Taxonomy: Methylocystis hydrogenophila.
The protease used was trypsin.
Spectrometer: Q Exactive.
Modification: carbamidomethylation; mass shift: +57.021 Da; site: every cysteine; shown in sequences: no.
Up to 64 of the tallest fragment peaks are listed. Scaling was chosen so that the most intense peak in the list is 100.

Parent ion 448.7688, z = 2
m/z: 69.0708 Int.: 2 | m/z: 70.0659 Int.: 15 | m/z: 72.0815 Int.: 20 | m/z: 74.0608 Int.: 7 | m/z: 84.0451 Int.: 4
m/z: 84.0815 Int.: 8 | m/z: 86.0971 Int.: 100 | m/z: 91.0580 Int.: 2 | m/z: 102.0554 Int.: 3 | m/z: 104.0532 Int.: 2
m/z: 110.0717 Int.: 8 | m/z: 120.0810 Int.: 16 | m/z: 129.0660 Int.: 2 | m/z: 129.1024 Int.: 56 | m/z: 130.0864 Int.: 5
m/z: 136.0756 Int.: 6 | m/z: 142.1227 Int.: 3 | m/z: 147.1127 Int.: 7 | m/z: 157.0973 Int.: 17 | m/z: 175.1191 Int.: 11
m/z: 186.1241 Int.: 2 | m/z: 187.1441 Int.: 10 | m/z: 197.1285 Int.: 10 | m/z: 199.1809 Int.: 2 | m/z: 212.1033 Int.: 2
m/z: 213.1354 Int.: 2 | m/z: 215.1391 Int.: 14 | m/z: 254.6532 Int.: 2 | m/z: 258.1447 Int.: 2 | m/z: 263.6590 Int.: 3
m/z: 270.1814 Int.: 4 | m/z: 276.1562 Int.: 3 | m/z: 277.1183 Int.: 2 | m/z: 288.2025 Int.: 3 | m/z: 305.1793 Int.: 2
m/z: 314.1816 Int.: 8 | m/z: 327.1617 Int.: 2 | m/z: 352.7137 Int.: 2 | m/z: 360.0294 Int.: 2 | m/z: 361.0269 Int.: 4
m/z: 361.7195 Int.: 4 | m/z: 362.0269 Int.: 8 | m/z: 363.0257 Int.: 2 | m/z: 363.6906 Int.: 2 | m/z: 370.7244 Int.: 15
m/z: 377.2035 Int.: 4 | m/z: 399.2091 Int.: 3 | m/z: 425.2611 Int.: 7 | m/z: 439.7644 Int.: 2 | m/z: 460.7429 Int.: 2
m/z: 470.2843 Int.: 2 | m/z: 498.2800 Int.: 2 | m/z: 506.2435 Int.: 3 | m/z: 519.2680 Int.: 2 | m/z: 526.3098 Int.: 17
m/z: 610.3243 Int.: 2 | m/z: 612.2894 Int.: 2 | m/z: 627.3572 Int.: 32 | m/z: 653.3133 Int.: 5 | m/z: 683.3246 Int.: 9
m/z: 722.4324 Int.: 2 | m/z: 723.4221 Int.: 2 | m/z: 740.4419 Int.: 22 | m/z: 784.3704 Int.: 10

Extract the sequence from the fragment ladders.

The precursor ion (m/z 448.7688, charge 2+) has a neutral mass of 895.523 Da.

The y series goes from the C-terminus, and its starting value is water plus a proton (19.018):
y1 175.1191: +156.1013 = R
y2 288.2025: +113.0834 = L/I
y3 425.2611: +137.0586 = H
y4 526.3098: +101.0487 = T
y5 627.3572: +101.0474 = T
y6 740.4419: +113.0847 = L/I
How far from the last y ion to MH+? 156.09 = a gap, perhaps R, or G + V

b series | from N-terminus | start H+ (1.007):
b 157.0973: +156.0900 = a gap, perhaps R, or G + V
b 270.1814: +113.0841 = L/I

Partial sequence: {156.0900}LTTHLR. Each L may be isoleucine.

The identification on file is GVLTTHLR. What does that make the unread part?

The gap of 156.0900 is GV, calculated 156.090.
The peptide's calculated mass is 895.524 Da.

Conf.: confident
Explained peaks: 72.08 (imm V); 74.06 (imm T); 86.10 (imm L/I); 110.07 (imm H); 129.10 (a2); 157.10 (b2); 175.12 (y1); 187.14 (internal LT-28); 197.13 (internal LT-18); 215.14 (internal LT); 254.65 (y4-18^2+); 263.66 (y4^2+); 270.18 (b3); 288.20 (y2); 305.18 (y5-18^2+); 314.18 (y5^2+); 370.72 (y6^2+); 425.26 (y3); 439.76 (precursor-18^2+); 526.31 (y4); 627.36 (y5); 723.42 (y6-17); 740.44 (y6)